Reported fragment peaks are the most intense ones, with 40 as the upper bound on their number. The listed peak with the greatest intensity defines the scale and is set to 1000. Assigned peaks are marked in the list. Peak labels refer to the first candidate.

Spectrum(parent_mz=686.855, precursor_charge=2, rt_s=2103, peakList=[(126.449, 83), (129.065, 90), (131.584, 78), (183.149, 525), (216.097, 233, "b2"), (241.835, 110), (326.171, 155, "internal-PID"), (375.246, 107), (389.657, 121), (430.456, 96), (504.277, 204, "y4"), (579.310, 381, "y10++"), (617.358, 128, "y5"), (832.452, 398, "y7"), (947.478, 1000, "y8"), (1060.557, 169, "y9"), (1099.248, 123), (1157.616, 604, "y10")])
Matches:
* TNPIDSQISEIR - 99%
Bonds covered: 6 of 11
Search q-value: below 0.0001
Protein's organism: Flavobacterium johnsoniae
Neutral mass: 1371.695 Da

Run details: The material is from Flavobacterium johnsoniae UW101. Digestion protease: trypsin. Analysis was carried out on Orbitrap Fusion Lumos.